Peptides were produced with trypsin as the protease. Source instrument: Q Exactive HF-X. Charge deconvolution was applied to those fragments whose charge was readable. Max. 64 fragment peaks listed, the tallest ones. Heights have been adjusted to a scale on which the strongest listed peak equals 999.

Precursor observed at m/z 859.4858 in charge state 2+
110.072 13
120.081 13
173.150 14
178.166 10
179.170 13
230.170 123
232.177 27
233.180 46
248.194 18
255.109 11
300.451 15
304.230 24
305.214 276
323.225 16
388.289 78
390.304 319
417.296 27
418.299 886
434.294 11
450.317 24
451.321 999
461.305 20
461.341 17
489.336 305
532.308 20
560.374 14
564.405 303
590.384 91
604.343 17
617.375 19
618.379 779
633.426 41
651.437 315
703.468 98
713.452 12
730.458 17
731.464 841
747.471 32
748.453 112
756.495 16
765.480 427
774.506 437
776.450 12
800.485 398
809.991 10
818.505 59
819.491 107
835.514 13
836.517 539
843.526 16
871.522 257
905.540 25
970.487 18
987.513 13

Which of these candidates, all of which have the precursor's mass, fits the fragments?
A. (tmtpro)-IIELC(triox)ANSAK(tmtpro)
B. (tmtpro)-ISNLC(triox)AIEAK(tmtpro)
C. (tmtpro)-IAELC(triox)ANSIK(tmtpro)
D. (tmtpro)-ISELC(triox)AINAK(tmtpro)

Best fit: C
Matched b and y ions per candidate: 2 for A, 3 for B, 10 for C and 3 for D.

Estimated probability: 0.90
Ion assignments:
305.214  intact tag
390.304  a1
418.299  b1
434.294  y1-NH3
451.321  y1
461.341  a2
489.336  b2
564.405  y2
590.384  a3
618.379  b3
633.426  y3-H2O
651.437  y3
703.468  a4
713.452  b4-H2O
731.464  b4
747.471  y4-H2O
748.453  y4-NH3
765.480  y4
818.505  y5-H2O
819.491  y5-NH3
836.517  y5
970.487  y6-NH3
987.513  y6